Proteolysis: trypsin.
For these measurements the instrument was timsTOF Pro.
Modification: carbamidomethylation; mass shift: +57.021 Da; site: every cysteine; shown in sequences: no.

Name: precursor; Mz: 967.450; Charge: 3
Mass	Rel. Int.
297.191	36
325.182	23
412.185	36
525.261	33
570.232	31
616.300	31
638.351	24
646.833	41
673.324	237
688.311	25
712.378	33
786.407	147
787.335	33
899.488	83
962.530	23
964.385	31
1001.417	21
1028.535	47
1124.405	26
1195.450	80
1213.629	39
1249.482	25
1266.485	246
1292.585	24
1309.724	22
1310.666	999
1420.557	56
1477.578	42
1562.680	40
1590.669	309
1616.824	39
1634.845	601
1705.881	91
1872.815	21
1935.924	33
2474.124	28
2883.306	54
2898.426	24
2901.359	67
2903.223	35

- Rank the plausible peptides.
  GIQQCTEM(ox)CAAPNIPNAEILGDQTPR
Match confidence: near certain

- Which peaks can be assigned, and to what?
  1310.666 -> y12; 1634.845 -> y15; 1590.669 -> b14; 1266.485 -> b11; 673.324 -> y6; 786.407 -> y7; 1705.881 -> y16; 899.488 -> y8; 1195.450 -> b10; 1028.535 -> y9; 1477.578 -> b13; 646.833 -> y12-H2O²⁺; 1562.680 -> a14; 1616.824 -> y15-H2O; 525.261 -> PNAEI internal; 712.378 -> y13²⁺; 570.232 -> b5-NH3; 964.385 -> b8; 616.300 -> y5; 2474.124 -> y22; 1124.405 -> b9; 688.311 -> b6; 1292.585 -> y23-H2O²⁺; 638.351 -> PNAEIL internal; 1872.815 -> b17

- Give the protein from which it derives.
  LOW QUALITY PROTEIN: complement factor H-like (LOC109059329, A0A9Q9ZNG3, Cyprinus carpio), residues 342 to 367.

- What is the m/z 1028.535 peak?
  For m/z 1028.535, the assignment is y9: the last 9 residues (EILGDQTPR), charge 1+.